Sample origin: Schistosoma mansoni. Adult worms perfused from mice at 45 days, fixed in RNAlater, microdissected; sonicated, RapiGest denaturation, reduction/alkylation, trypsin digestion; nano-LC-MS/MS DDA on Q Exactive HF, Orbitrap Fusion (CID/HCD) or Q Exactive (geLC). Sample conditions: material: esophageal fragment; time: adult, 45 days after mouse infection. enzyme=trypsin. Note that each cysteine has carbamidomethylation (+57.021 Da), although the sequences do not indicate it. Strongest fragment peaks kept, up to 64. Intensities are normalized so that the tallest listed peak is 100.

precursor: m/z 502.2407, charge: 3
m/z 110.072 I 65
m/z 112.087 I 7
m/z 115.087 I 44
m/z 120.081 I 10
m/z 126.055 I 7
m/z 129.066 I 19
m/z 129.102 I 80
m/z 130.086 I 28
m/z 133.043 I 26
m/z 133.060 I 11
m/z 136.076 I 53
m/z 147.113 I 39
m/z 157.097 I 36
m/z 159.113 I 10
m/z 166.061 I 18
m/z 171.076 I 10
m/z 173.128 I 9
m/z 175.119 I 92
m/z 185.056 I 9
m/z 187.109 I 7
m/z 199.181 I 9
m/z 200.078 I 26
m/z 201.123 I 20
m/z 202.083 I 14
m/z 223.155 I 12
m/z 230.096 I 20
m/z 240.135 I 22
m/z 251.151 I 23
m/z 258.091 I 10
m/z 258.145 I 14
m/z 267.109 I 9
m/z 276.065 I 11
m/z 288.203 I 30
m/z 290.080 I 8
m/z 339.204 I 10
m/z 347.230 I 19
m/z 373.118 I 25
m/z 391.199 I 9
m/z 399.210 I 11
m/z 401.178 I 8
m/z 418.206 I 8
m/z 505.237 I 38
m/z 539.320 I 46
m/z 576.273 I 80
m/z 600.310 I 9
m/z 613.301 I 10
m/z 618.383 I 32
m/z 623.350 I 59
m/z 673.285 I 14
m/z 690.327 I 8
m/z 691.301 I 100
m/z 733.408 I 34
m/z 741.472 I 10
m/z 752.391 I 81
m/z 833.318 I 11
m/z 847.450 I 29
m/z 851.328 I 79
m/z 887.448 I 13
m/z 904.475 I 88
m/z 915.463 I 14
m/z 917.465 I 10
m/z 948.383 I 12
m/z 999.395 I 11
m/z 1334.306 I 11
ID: EKLSVPCDASNER
Confidence: near certain, 99%
Mods: only the fixed ones
Mass error: +1.0 ppm
Matched intensity: 34%
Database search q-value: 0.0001
Species: Schistosoma mansoni
Observed mass: 1503.700 Da
Fragment ions:
m/z 110.072 I 65 unassigned
m/z 112.087 I 7 imm(R-NH3)
m/z 115.087 I 44 unassigned
m/z 120.081 I 10 unassigned
m/z 126.055 I 7 unassigned
m/z 129.066 I 19 unassigned
m/z 129.102 I 80 unassigned
m/z 130.086 I 28 unassigned
m/z 133.043 I 26 imm(C(cam))
m/z 133.060 I 11 unassigned
m/z 136.076 I 53 unassigned
m/z 147.113 I 39 unassigned
m/z 157.097 I 36 unassigned
m/z 159.113 I 10 unassigned
m/z 166.061 I 18 unassigned
m/z 171.076 I 10 unassigned
m/z 173.128 I 9 unassigned
m/z 175.119 I 92 y(1)
m/z 185.056 I 9 unassigned
m/z 187.109 I 7 unassigned
m/z 199.181 I 9 unassigned
m/z 200.078 I 26 unassigned
m/z 201.123 I 20 unassigned
m/z 202.083 I 14 unassigned
m/z 223.155 I 12 unassigned
m/z 230.096 I 20 unassigned
m/z 240.135 I 22 b(2)-H2O
m/z 251.151 I 23 unassigned
m/z 258.091 I 10 unassigned
m/z 258.145 I 14 b(2)
m/z 267.109 I 9 unassigned
m/z 276.065 I 11 unassigned
m/z 288.203 I 30 unassigned
m/z 290.080 I 8 unassigned
m/z 339.204 I 10 unassigned
m/z 347.230 I 19 unassigned
m/z 373.118 I 25 internal-PCD
m/z 391.199 I 9 unassigned
m/z 399.210 I 11 unassigned
m/z 401.178 I 8 y(3)-NH3
m/z 418.206 I 8 y(3)
m/z 505.237 I 38 y(4)
m/z 539.320 I 46 b(5)-H2O
m/z 576.273 I 80 y(5)
m/z 600.310 I 9 unassigned
m/z 613.301 I 10 unassigned
m/z 618.383 I 32 unassigned
m/z 623.350 I 59 unassigned
m/z 673.285 I 14 y(6)-H2O
m/z 690.327 I 8 unassigned
m/z 691.301 I 100 y(6)
m/z 733.408 I 34 unassigned
m/z 741.472 I 10 unassigned
m/z 752.391 I 81 unassigned
m/z 833.318 I 11 y(7)-H2O
m/z 847.450 I 29 unassigned
m/z 851.328 I 79 y(7)
m/z 887.448 I 13 unassigned
m/z 904.475 I 88 unassigned
m/z 915.463 I 14 unassigned
m/z 917.465 I 10 unassigned
m/z 948.383 I 12 y(8)
m/z 999.395 I 11 unassigned
m/z 1334.306 I 11 unassigned